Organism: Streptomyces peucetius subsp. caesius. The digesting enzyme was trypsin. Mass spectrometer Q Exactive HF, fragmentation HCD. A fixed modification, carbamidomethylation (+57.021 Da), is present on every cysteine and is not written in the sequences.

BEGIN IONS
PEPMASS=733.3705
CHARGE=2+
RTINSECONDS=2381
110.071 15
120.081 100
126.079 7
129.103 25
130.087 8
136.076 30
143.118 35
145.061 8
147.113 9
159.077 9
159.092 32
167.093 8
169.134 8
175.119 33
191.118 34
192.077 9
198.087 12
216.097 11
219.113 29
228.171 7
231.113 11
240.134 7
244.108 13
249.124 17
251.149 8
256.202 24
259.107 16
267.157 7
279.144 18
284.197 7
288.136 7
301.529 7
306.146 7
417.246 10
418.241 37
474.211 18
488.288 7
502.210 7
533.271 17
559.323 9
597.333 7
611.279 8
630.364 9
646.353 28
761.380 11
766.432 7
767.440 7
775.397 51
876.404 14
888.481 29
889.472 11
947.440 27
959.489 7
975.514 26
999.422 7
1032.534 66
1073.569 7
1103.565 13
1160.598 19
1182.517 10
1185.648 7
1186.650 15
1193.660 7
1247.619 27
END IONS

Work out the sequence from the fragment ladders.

The precursor sits at m/z 733.3705 with charge 2+, so the neutral mass is 1464.726 Da.

Starting from water plus a proton (19.018), the y series reads from the C-terminus:
y1 175.119: +156.101 = R
y? 418.241: +243.122 = possibly D + K, or R + S
y? 533.271: +115.030 = D
y? 646.353: +113.082 = L/I
y? 775.397: +129.044 = E
y? 888.481: +113.084 = L/I
y? 975.514: +87.033 = S
y? 1032.534: +57.020 = G
y? 1103.565: +71.031 = A
y? 1160.598: +57.033 = G
y? 1247.619: +87.021 = S
Between the last y ion and the whole peptide (MH+): 218.11 = possibly A + F

The b ladder begins at 1.007 (a proton) and is read from the N-terminus:
b2 219.113: +218.106 = possibly A + F
b3 306.146: +87.033 = S

Together the steps give <gap 218.106>SGAGSLELD<gap 243.122>R, with each open stretch written as its mass. L = Leu or Ile.

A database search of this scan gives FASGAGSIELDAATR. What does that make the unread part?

The gap of 218.106 is FA, calculated 218.106.
The gap of 243.122 is AAT, calculated 243.122.
Total: 1464.721 Da calculated, 1464.726 Da from the precursor.

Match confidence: near certain, 99%
Fragment assignments: [(120.081, "Imm-F"), (1032.534, "y10"), (775.397, "y7"), (418.241, "y4"), (191.118, "a2"), (175.119, "y1"), (888.481, "y8"), (219.113, "b2"), (646.353, "y6"), (1247.619, "y13"), (975.514, "y9"), (1160.598, "y12"), (533.271, "y5"), (1103.565, "y11"), (198.087, "internal-ASG-H2O"), (216.097, "internal-ASG"), (159.077, "internal-AS"), (145.061, "internal-SG"), (306.146, "b3"), (288.136, "b3-H2O")]